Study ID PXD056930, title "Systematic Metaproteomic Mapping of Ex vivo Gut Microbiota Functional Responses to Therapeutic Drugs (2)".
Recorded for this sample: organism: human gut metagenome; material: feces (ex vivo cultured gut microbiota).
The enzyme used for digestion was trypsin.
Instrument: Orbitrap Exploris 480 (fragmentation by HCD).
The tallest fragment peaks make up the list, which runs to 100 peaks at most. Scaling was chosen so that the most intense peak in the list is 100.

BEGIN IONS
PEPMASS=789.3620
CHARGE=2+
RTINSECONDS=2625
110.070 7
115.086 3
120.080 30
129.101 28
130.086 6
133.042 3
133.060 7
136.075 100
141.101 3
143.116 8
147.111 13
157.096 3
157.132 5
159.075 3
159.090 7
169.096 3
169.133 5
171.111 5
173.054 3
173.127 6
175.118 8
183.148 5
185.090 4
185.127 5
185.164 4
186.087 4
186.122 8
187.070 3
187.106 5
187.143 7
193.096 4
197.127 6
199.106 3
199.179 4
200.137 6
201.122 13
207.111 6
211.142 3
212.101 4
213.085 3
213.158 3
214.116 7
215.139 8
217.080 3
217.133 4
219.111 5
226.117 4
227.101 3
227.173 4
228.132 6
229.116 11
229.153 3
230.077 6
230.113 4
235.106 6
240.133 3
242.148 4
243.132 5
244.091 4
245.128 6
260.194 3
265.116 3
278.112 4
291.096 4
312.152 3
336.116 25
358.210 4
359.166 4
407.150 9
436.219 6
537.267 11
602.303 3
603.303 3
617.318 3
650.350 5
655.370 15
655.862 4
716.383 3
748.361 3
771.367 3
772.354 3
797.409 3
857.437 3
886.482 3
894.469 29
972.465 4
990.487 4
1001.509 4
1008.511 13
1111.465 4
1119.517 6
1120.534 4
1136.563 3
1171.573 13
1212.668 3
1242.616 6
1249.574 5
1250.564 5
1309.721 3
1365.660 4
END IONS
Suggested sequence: DGYAYNPFITSAMK
Assignment confidence: 90%
Other contenders: nothing close
Modified residues: none
Theoretical neutral mass: 1576.7232 Da
Share of listed intensity explained: 44%
Bonds covered: 9 of 13
Residues whose order the peaks leave open: D1-G2, P7-F8, S11-M13
Marked peaks:
imm(F): 120.080
y1-H2O: 129.101
y1-NH3: 130.086
imm(Y): 136.075
y1: 147.111
b2: 173.054
b3: 336.116
int PFI: 358.210
int NPF: 359.166
b4: 407.150
y4: 436.219
y5: 537.267
y6: 650.350
y8: 894.469
y9: 1008.511
y10: 1171.573
y11: 1242.616